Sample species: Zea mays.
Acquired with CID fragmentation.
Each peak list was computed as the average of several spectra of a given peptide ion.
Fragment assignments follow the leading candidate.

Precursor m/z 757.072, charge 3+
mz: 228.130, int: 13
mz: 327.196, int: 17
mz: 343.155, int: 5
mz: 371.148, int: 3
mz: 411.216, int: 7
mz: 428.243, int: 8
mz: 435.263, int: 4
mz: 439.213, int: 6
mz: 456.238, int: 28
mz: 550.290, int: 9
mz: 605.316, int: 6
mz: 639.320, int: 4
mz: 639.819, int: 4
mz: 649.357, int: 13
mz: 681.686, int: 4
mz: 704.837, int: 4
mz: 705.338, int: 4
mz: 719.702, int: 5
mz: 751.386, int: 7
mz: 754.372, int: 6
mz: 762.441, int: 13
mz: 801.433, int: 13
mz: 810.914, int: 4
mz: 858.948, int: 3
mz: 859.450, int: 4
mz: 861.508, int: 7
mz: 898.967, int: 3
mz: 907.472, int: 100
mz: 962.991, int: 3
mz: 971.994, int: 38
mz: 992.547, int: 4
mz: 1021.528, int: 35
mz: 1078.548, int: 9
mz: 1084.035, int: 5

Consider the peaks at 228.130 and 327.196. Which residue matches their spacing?
The interval measures 99.066 and matches valine (V), residue mass 99.068.

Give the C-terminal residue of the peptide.
R = arginine.

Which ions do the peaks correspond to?
435.263 = y3 | 550.290 = y4 | 649.357 = y5 | 762.441 = y6 | 861.508 = y7 | 992.547 = y8 | 801.433 = y13^2 | 858.948 = y14^2 | 907.472 = y15^2 | 971.994 = y16^2 | 1021.528 = y17^2 | 1078.548 = y18^2 | 228.130 = b2 | 327.196 = b3 | 456.238 = b4 | 639.320 = b11^2 | 704.837 = b12^2 | 754.372 = b13^2 | 810.914 = b14^2 | 898.967 = y15-NH3^2 | 962.991 = y16-H2O^2 | 439.213 = b4-NH3 | 428.243 = a4 | 751.386 = parent-NH3^3 | 343.155 = internal NVE | 639.819 = b11^2 13C | 705.338 = b12^2 13C | 859.450 = y14^2 13C

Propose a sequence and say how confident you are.
LNVEPDQRPEVMVLVDIFR [0.99]